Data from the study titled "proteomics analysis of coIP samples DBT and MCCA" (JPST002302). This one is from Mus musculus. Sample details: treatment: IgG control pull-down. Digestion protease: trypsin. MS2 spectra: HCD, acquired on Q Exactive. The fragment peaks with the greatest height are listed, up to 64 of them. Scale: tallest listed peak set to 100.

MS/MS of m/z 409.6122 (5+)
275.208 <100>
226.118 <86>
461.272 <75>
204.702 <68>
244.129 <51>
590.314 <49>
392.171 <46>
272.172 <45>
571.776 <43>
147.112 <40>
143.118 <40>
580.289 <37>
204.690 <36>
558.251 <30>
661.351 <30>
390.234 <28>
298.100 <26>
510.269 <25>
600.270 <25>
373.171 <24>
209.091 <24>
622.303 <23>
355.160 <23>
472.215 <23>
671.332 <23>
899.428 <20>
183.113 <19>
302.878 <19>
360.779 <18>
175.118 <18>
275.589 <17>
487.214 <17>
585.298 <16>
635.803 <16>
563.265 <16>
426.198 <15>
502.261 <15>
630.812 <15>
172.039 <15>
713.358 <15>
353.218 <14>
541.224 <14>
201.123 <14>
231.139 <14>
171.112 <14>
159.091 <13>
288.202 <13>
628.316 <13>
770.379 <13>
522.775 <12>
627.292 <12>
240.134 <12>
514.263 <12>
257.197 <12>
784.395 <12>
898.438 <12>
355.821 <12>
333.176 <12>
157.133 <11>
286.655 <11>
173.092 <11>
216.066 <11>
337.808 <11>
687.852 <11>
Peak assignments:
y_1 147.112
a_2 201.123
y_4++ 231.139
y_2-H2O 257.197
y_2 275.208
y_5-H2O++ 286.655
int. DKE-H2O 355.160
int. DKE 373.171
y_3 390.234
y_4 461.272
int. DRAE 472.215
int. DKEN 487.214
y_5 590.314
y_11-NH3++ 622.303
b_11++ 628.316
y_11++ 630.812
y_6 661.351
b_6 671.332
Possible peptides:
- LDKENAIDRAEQAEADKK: tentative, 50%
- LDKENALDRAEQAEADKK: tentative, 50%
I/L variants: identical fragment masses.
Observed mass: 2043.025 Da